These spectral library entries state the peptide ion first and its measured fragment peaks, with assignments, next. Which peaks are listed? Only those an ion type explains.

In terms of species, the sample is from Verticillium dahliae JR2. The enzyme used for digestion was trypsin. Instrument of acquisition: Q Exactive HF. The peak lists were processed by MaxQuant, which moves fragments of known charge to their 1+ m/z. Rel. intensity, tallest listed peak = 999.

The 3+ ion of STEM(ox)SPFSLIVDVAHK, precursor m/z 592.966
129.103 761 y1-H2O
130.087 123 y1-NH3
147.113 236 y1
161.093 112 a2
171.077 152 b2-H2O
189.088 73 b2
266.162 71 y2-H2O
284.172 380 y2
300.120 131 b3-H2O
314.148 124 int(SPF-H2O)
332.161 68 int(SPF)
355.212 259 y3
454.282 222 y4
534.188 68 b5-H2O
569.306 514 y5
650.369 57 y6-H2O
668.374 999 y6
781.462 450 y7
894.541 204 y8
981.563 300 y9
1225.701 120 y11
Confidence in the match: 0.99

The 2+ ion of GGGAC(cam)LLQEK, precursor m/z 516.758
84.081 393 imm. K-NH3
86.097 999 imm. L/I
87.056 192 a2
101.072 275 imm. Q
102.055 85 imm. E
115.051 246 b2
129.066 66 int(GA)
129.103 661 y1-H2O
130.087 215 y1-NH3
133.044 344 imm. C(cam)
147.113 424 y1
172.072 864 b3
215.114 419 a4
225.098 61 b4-H2O
232.075 83 int(AC(cam))
242.149 90 int(LQ)
243.109 328 b4
246.127 257 int(C(cam)L-CO)
258.111 88 int(QE)
258.145 325 y2-H2O
274.122 282 int(C(cam)L)
276.155 446 y2
289.097 79 int(GAC(cam))
371.193 78 int(LQE)
386.203 372 y3-H2O
387.192 446 y3-NH3
395.710 172 y6++
404.214 284 y3
630.384 623 y5
790.416 735 y6
861.447 69 y7
Confidence in the match: 0.99

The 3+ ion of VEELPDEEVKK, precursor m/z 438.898
102.055 111 imm. E
129.102 183 y1-H2O
130.087 54 y1-NH3
147.113 83 y1
185.092 13 int(PD-CO)
201.123 330 a2
213.087 125 int(PD)
215.139 261 int(EL-CO)
225.122 26 int(EL-H2O)
228.170 36 int(VK)
229.118 203 b2
231.098 115 int(EE-CO)
241.082 86 int(EE-H2O)
243.133 45 int(EL)
257.196 27 y2-H2O
259.092 247 int(EE)
275.207 90 y2
326.170 17 int(LPD)
342.130 67 int(PDE)
358.159 87 b3
372.176 13 int(EEL)
374.119 37 int(DEE)
374.276 60 y3
413.717 17 y7-H2O++
471.172 168 int(PDEE)
471.245 29 b4
503.318 46 y4
570.239 120 int(PDEEV)
614.351 11 y5-H2O
632.363 115 y5
665.307 15 b6-H2O
698.336 34 int(PDEEVK)
747.389 165 y6
826.423 16 y7-H2O
844.442 999 y7
957.517 41 y8
Confidence in the match: 0.99

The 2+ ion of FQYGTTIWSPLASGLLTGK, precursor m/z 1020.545
204.135 112 y2
259.108 135 b2-NH3
276.134 646 b2
298.176 31 int(SPL)
305.183 132 y3
329.182 33 int(LASG)
418.267 143 y4
439.200 45 b3
531.344 34 y5
539.319 56 int(PLASGL)
588.372 162 y6
675.409 286 y7
680.310 105 b6-H2O
746.442 169 y8
793.383 32 b7-H2O
938.559 35 y10-H2O
956.579 999 y10
1026.583 41 y11-NH3
1043.605 872 y11
1084.495 28 b9
1211.675 37 y12-H2O
1212.655 34 y12-NH3
1229.686 854 y12
1342.769 396 y13
1443.812 285 y14
1544.864 48 y15
1601.876 226 y16
1764.939 199 y17
Confidence in the match: 0.99